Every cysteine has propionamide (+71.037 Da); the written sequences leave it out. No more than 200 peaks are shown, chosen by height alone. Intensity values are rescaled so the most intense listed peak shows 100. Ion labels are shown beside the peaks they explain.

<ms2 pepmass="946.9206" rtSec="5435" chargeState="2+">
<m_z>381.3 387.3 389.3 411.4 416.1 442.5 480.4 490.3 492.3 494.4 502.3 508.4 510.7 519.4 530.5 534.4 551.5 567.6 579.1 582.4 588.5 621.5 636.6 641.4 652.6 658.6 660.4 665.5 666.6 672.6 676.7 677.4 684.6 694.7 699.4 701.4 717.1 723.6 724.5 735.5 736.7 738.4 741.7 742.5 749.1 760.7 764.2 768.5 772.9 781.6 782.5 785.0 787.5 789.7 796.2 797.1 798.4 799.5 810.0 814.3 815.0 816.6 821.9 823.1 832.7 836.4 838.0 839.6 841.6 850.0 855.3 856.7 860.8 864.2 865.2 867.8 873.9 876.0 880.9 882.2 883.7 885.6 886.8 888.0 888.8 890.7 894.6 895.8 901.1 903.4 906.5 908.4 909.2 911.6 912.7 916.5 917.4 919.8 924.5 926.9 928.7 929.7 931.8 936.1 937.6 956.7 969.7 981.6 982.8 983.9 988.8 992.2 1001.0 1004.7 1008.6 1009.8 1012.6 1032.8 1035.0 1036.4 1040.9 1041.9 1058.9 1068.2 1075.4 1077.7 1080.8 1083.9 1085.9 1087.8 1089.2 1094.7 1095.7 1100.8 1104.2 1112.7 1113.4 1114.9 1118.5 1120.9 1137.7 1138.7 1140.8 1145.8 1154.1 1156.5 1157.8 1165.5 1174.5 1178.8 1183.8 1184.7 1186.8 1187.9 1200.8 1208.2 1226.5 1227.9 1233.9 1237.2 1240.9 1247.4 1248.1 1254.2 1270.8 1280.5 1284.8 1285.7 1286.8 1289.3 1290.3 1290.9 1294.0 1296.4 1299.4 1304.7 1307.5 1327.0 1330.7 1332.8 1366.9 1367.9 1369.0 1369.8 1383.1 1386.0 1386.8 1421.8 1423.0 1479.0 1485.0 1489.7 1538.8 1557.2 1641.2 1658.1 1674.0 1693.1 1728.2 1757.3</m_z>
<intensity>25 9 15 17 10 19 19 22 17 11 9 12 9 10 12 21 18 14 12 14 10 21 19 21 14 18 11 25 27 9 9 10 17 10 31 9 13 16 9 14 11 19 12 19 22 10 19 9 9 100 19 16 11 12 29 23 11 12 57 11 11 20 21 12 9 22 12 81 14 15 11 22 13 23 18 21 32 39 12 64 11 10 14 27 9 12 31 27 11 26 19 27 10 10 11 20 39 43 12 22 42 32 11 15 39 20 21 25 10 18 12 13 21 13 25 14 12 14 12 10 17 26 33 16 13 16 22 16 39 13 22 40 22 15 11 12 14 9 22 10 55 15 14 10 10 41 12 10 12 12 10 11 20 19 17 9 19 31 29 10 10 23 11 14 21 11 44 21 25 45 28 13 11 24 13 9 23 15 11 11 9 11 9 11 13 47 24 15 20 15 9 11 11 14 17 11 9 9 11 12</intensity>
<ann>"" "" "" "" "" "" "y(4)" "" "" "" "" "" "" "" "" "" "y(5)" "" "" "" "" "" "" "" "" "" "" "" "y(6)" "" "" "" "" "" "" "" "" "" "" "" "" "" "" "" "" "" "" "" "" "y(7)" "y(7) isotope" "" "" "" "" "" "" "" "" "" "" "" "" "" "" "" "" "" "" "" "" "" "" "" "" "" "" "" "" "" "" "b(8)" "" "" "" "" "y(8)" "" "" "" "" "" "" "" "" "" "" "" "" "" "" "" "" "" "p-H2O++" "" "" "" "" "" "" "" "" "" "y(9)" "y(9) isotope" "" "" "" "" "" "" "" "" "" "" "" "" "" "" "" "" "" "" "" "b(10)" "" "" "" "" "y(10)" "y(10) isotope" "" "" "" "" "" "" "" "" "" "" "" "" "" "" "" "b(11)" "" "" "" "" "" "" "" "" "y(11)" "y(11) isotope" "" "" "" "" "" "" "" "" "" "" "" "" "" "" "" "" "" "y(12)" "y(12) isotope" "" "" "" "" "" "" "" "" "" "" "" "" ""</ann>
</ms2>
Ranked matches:
1. GFGFVTFENIDDAKDAM(+15.99) (confidence 0.99)
PTMs: oxidation on M17 | Molecular formula: C84H121N19O29S | Monoisotopic mass: 1891.8298 Da | Error: -1.7 ppm | Matched intensity: 15% | Bond coverage: 9 of 16 | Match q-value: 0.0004 | From protein: Cold-inducible RNA-binding protein (CIRBP, Q14011) | Protein positions: 48-64 | Species: Homo sapiens | Observed mass: 1891.827 Da | Cleavage: one end was not made by the enzyme

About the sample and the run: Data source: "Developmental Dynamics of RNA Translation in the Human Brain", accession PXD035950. Taxonomy: Homo sapiens. Digestion enzyme: trypsin. Spectra were recorded on LTQ Orbitrap Velos using CID fragmentation. Low-resolution MS/MS; allow 0.5 m/z on fragment masses.